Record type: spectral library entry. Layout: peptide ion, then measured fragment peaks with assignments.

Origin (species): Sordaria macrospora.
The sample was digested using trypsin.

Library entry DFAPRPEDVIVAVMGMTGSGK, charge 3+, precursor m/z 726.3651
159.08 [5] "internal TG"
159.15 [2]
171.11 [6] "internal VA"
173.09 [2]
186.12 [2] "y2-H2O"
203.12 [3]
204.13 [7] "y2"
229.12 [2]
235.11 [7] "a2"
263.10 [7] "b2"
291.17 [8] "y3"
311.35 [2]
338.10 [2]
348.19 [15] "y4"
403.15 [2]
449.23 [17] "y5"
514.74 [1]
571.29 [2]
580.27 [6] "y6"
619.28 [2] "y7-H2O"
620.31 [2] "b11 2+"
637.30 [75] "y7"
655.84 [3] "b12 2+"
661.34 [3]
694.35 [2] "internal PRPEDV"
763.73 [3]
768.34 [57] "y8"
770.31 [3]
813.38 [2] "b7"
867.41 [33] "y9"
923.44 [4]
928.42 [34] "b8"
938.44 [29] "y10"
1027.48 [97] "b9"
1037.51 [11] "y11"
1038.49 [11]
1055.51 [3]
1112.56 [8]
1140.57 [100] "b10"
1167.50 [5]
1211.62 [6]
1239.62 [10] "b11"
1310.66 [15] "b12"
1325.59 [4]
Confidence in the match: 0.99

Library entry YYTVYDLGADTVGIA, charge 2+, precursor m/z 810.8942
136.08 [66] "immonium Y"
143.12 [100] "internal LG-CO"
171.11 [66] "internal LG"
173.13 [14] "internal TV-CO"
199.07 [8]
201.12 [21] "internal TV"
203.14 [31] "y2"
258.14 [8] "internal TVG"
260.16 [11] "y3"
298.14 [7]
299.14 [96] "a2"
327.13 [73] "b2"
345.14 [15] "internal GADT"
346.18 [15] "internal YTV-H2O"
357.18 [21] "internal DLGA"
364.19 [10] "internal YTV"
373.17 [15] "internal DTVG"
392.18 [8] "internal YDL"
410.17 [69] "b3-H2O"
426.20 [21]
428.18 [43] "b3"
444.21 [11]
461.20 [9]
472.20 [10]
479.21 [12] "internal TVYD"
481.24 [12]
499.25 [8] "a4"
501.23 [15]
509.24 [46] "b4-H2O"
527.25 [19] "b4"
539.28 [10]
573.24 [12]
574.29 [16]
596.30 [12]
614.31 [12]
622.78 [7]
631.31 [7]
635.26 [18]
649.31 [7]
654.31 [14]
672.31 [19] "b5-H2O"
690.31 [10] "b5"
702.34 [7]
711.32 [7]
718.31 [14]
736.31 [14]
737.35 [23]
787.32 [11] "b6-H2O"
805.33 [21] "b6"
817.37 [21]
835.38 [16]
892.40 [16]
900.41 [30] "b7-H2O"
918.42 [27] "b7"
957.43 [15] "b8-H2O"
975.44 [16] "b8"
1028.47 [20] "b9-H2O"
1046.48 [10] "b9"
1143.51 [8] "b10-H2O"
1161.52 [20] "b10"
1226.54 [9]
1244.54 [27] "b11-H2O"
1262.55 [22] "b11"
1400.64 [7] "b13-H2O"
Confidence in the match: 0.99

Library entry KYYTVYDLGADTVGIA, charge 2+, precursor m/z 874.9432
129.10 [49]
136.08 [67] "immonium Y"
143.12 [96] "internal LG-CO"
171.11 [70] "internal LG"
173.13 [22] "internal TV-CO"
199.07 [8] "internal DT-H2O"
201.12 [27] "internal TV"
203.14 [31] "y2"
217.08 [22] "internal DT"
244.09 [11] "internal GAD"
247.15 [7]
258.15 [17] "internal TVG"
270.11 [7]
270.18 [7] "internal VGI"
279.10 [17] "internal YD"
298.14 [8]
327.13 [25] "internal YY"
345.14 [9] "internal GADT"
346.18 [15]
357.18 [26] "internal DLGA"
373.17 [10] "internal DTVG"
426.20 [11]
444.21 [8]
455.23 [19] "b3"
501.23 [8]
538.27 [17] "b4-H2O"
556.27 [8] "b4"
596.30 [8]
627.35 [11] "a5"
635.27 [14]
637.34 [35] "b5-H2O"
655.34 [72] "b5"
672.82 [9]
677.82 [8]
686.83 [20] "b12-H2O 2+"
690.34 [8]
695.83 [59] "b12 2+"
718.30 [10]
722.36 [28]
736.33 [9]
800.39 [11] "b6-H2O"
817.37 [17]
818.41 [44] "b6"
835.38 [11]
860.46 [10]
933.43 [58] "b7"
988.52 [26]
1018.52 [14]
1028.50 [11] "b8-H2O"
1046.52 [87] "b8"
1052.54 [7]
1059.57 [11]
1103.54 [70] "b9"
1156.55 [9]
1174.58 [60] "b10"
1231.60 [31]
1289.61 [73] "b11"
1346.62 [13]
1354.62 [8]
1372.65 [69] "b12-H2O"
1390.67 [57] "b12"
1489.71 [22] "b13"
1528.71 [34] "b14-H2O"
1546.75 [100] "b14"
Confidence in the match: 0.99

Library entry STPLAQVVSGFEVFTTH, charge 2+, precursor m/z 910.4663
156.08 [65] "y1"
183.15 [67] "internal PL-CO"
189.09 [6] "b2"
200.10 [23] "internal AQ"
211.14 [76] "internal PL"
228.13 [6] "internal QV"
239.11 [11] "y2-H2O"
257.12 [34] "y2"
268.13 [32] "b3-H2O"
282.18 [75] "internal PLA"
286.14 [8] "b3"
299.17 [17] "internal AQV"
299.21 [14]
313.19 [5]
358.17 [50] "y3"
363.20 [6]
364.19 [4]
371.23 [9] "a4"
381.21 [10] "b4-H2O"
382.24 [7]
399.22 [19] "b4"
410.24 [87] "internal PLAQ"
434.24 [16]
435.23 [9]
452.25 [29] "b5-H2O"
470.26 [18] "b5"
481.31 [15]
487.23 [4] "y4-H2O"
502.23 [7]
505.24 [65] "y4"
509.31 [59] "internal PLAQV"
520.24 [19]
562.30 [13]
563.29 [15]
580.30 [12] "b6-H2O"
604.31 [31] "y5"
608.38 [26] "internal PLAQVV"
619.31 [12]
661.37 [11]
662.36 [13]
667.31 [7]
679.37 [18] "b7-H2O"
697.39 [12] "b7"
733.35 [14] "y6"
766.38 [4]
816.92 [13]
880.41 [10] "y7"
937.44 [53] "y8"
951.46 [7]
1007.47 [5]
1024.47 [100] "y9"
1029.54 [6]
1106.53 [10]
1123.54 [97] "y10"
1222.61 [47] "y11"
1333.64 [45] "y12-NH3"
1350.66 [14] "y12"
1351.66 [22] "y12 isotope"
1387.67 [4]
1404.68 [4] "y13-NH3"
1421.69 [13] "y13"
1422.72 [52]
1535.80 [4]
1632.83 [5]
Confidence in the match: 0.99

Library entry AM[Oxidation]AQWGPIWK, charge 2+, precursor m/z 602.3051
84.04 [12] "immonium Q-NH3"
84.08 [23] "immonium K-NH3"
86.10 [100] "immonium L/I"
101.07 [14] "immonium Q"
102.06 [14]
110.07 [10]
120.08 [30]
126.48 [3]
126.49 [3]
127.09 [3]
129.10 [52] "y1-H2O"
130.07 [6]
130.09 [9] "y1-NH3"
131.12 [10]
136.08 [45]
138.05 [43]
143.12 [4]
147.11 [12] "y1"
155.08 [13] "b2-CH4SO"
159.09 [20] "immonium W"
171.11 [4]
173.09 [10]
173.13 [4]
175.12 [15]
183.08 [5]
183.15 [8]
197.13 [4]
200.10 [4]
201.09 [6]
201.12 [3]
202.05 [17]
204.14 [4]
215.14 [5]
217.08 [3]
219.08 [21] "b2"
226.12 [6] "b3-CH4SO"
229.12 [5]
233.16 [3]
235.14 [5]
242.15 [5]
288.20 [5]
290.12 [6] "b3"
301.84 [8]
304.16 [18]
315.17 [3]
331.55 [3]
333.19 [16] "y2"
347.14 [3] "internal M[Oxidation]AQ"
426.25 [4]
445.27 [3]
456.19 [3]
481.69 [3]
482.26 [4]
540.25 [4] "b5-CH4SO"
543.33 [5] "y4"
562.29 [6]
600.35 [14] "y5"
644.38 [4]
741.42 [5]
786.44 [22]
891.53 [5]
914.48 [4] "y7"
968.47 [5]
985.52 [30] "y8"
Confidence in the match: 0.99

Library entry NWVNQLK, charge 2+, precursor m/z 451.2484
70.06 [6]
72.08 [16] "immonium V"
74.06 [3]
84.04 [4] "immonium Q-NH3"
84.08 [13] "immonium K-NH3"
86.10 [64] "immonium L/I"
87.06 [16] "a1"
88.04 [38]
101.07 [9] "immonium Q"
110.07 [3]
120.08 [9]
126.44 [3]
127.09 [3]
129.10 [22] "y1-H2O"
130.07 [26]
130.09 [11] "y1-NH3"
132.08 [4]
136.08 [14]
142.06 [17]
142.12 [4]
147.11 [21] "y1"
159.09 [33] "immonium W"
169.08 [7]
170.06 [14]
175.12 [10]
184.11 [7]
187.09 [4]
187.14 [8]
196.56 [11]
199.09 [18]
225.07 [3]
239.08 [10]
242.15 [3] "internal QL"
243.11 [15] "internal NQ"
256.11 [19]
258.16 [4]
260.20 [15] "y2"
273.13 [83] "a2"
283.12 [8] "b2-H2O"
284.10 [13] "b2-NH3"
296.14 [9]
301.13 [14] "b2"
301.79 [4]
342.18 [23] "internal VNQ"
355.17 [3]
356.19 [9] "internal NQL"
370.24 [4] "y3-H2O"
371.23 [9] "y3-NH3"
385.71 [14] "y6-NH3 2+"
388.26 [5] "y3"
400.20 [4] "b3"
434.22 [36]
442.73 [8] "precursor-NH3 2+"
455.26 [3] "internal VNQL"
485.27 [9] "y4-NH3"
502.30 [46] "y4"
561.93 [3]
572.30 [3]
601.37 [100] "y5"
616.34 [5]
627.34 [7]
738.38 [3]
787.44 [5] "y6"
797.43 [12]
Confidence in the match: 0.99